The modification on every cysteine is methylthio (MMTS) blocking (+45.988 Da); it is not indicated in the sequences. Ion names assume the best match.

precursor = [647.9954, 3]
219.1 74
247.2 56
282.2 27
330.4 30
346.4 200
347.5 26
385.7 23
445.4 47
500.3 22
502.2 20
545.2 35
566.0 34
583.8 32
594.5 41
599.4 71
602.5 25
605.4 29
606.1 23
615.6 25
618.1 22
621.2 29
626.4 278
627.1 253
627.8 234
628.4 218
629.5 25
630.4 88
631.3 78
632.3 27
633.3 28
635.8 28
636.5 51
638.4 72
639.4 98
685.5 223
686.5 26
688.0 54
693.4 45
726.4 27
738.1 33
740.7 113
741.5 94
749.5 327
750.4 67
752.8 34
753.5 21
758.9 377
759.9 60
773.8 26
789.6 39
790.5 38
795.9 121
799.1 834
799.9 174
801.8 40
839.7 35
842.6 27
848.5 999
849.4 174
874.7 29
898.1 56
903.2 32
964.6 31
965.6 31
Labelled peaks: 219.1 a2; 247.2 b2; 346.4 b3; 445.4 b4; 627.8 y11++; 685.5 y12++; 740.7 y13-H2O++ or y13-NH3++; 749.5 y13++; 799.1 y14++; 848.5 y15++; 898.1 y16++
What it could be:
  M[+15.9949]VVVQDGPSQENEKPLR (99%)
Chemical formula: C81H136N24O29S
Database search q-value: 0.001
Residues the ladder does not order: G7-R17

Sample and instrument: Biological source: Bemisia tabaci. The sample: material: whole adult insects; medium: cotton seedlings. Digestion of the proteins employed trypsin. These spectra were measured on LTQ Orbitrap Velos. Fragment m/z values are accurate only to about 0.5.